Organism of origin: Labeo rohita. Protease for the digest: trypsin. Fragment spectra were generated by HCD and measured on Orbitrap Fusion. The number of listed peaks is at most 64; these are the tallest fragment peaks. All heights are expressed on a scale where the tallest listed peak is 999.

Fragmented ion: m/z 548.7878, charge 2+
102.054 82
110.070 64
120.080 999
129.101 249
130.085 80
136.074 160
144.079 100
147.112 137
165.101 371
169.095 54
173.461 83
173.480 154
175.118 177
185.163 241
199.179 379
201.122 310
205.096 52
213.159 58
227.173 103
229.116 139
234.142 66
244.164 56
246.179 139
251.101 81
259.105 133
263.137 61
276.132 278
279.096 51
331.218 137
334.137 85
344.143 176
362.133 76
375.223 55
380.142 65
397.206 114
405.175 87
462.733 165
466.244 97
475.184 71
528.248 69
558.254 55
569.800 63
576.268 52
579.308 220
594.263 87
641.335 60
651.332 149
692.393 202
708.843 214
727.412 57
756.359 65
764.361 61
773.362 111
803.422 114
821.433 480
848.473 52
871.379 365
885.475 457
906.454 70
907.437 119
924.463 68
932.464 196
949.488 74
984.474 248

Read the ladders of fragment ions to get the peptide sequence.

The neutral mass is 1095.561 Da for the 2+ precursor at m/z 548.7878.

With water plus a proton (19.018) as the starting point, the y ladder from the C-terminus reads:
y1 147.112: +128.094 = K
y2 246.179: +99.067 = V
y3 375.223: +129.044 = E
y5 579.308: +204.085 = possibly F + G (order not shown)
y6 692.393: +113.085 = L/I
y7 821.433: +129.040 = E
y8 949.488: +128.055 = Q
Intact peptide (MH+) less the final y ion: 147.08 = F

b series, reading in from the N-terminus, initial value a proton (1.007):
b2 276.132: +275.125 = possibly F + Q, or K + M(+15.99) (order not shown)
b3 405.175: +129.043 = E

So far the sequence reads FQEL<204.085>EVK, with masses in place of the unread parts. L = Leu or Ile.

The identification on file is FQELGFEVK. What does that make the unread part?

- GF: calculated 204.090, observed 204.085
Its calculated mass is 1095.560 Da, and the precursor gives 1095.561.

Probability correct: 99%
Annotated peaks:
147.11 → y1
246.18 → y2
375.22 → y3
579.31 → y5
692.39 → y6
821.43 → y7
949.49 → y8
276.13 → b2
405.18 → b3
129.10 → y1-H2O
130.09 → y1-NH3
803.42 → y7-H2O
932.46 → y8-NH3
466.24 → y8-H2O^2+
259.11 → b2-NH3
558.25 → b5-NH3
334.14 → internal GFE
102.05 → imm E
120.08 → imm F